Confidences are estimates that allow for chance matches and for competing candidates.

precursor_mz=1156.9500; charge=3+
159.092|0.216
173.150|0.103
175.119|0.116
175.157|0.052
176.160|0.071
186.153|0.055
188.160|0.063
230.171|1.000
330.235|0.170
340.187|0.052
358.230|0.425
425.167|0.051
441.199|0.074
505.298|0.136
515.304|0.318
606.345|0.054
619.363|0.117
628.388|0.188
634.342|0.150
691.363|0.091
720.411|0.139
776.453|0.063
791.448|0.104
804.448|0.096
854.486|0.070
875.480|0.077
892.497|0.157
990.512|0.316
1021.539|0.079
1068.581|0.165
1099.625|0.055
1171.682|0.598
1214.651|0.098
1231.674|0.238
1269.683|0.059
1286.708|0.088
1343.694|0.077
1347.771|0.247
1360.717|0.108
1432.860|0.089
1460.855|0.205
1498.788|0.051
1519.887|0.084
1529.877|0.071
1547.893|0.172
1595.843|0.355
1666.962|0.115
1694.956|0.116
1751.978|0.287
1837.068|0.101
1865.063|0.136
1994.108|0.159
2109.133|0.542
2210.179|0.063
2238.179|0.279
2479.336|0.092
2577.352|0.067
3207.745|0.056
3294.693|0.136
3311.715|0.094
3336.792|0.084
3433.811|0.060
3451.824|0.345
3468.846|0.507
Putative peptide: (+229.16)-QFEGLADK(+229.16)LSFGLEDEPLETATK(+229.16)EN, 0.99
Modified residues: a TMT 6/10/11-plex tag on the N-terminus, a TMT 6/10/11-plex tag on K8 and a TMT 6/10/11-plex tag on K23
Chemical formula: C146[13C]12H249N32[15N]3O51
Mass error: +0.0 ppm
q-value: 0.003
From protein: Erlin-2 (ERLIN2, O94905)
Measured neutral mass: 3467.828 Da
Order taken from the database: P17-L18
Fragment annotation: 230.171 whole tag, 330.235 a1, 340.187 int EPL, 358.230 b1, 505.298 b2, 606.345 a3, 619.363 y3, 634.342 b3, 691.363 b4, 720.411 y4, 776.453 a5, 791.448 y5, 804.448 b5, 875.480 b6, 892.497 y6, 990.512 b7, 1021.539 y7, 1214.651 y9-NH3, 1231.674 y9, 1343.694 y10-NH3, 1347.771 b8, 1360.717 y10, 1432.860 a9, 1460.855 b9, 1519.887 a10, 1529.877 b10-H2O, 1547.893 b10, 1666.962 a11, 1694.956 b11, 1751.978 b12, 1837.068 a13, 1865.063 b13, 1994.108 b14, 2109.133 b15, 2210.179 a16, 2238.179 b16, 2479.336 y18, 2577.352 b19, 3207.745 b23, 3336.792 b24, 3468.846 p

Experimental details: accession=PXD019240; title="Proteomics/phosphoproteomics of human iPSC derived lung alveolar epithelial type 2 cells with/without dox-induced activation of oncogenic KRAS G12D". Biological source: Homo sapiens. Sample conditions: strain: iPSC line with NKX2-1 GFP and SFTPC tdTomato reporters; material: iPSC-derived alveolar epithelial type 2 cells; genotype: doxycycline-inducible KRAS G12D in AAVS1; extract: whole proteome; tmt mix: doxycycline vs vehicle. Digestion protease: trypsin. The instrument used was Q Exactive HF-X. The peak lists were processed by MaxQuant, which moves fragments of known charge to their 1+ m/z.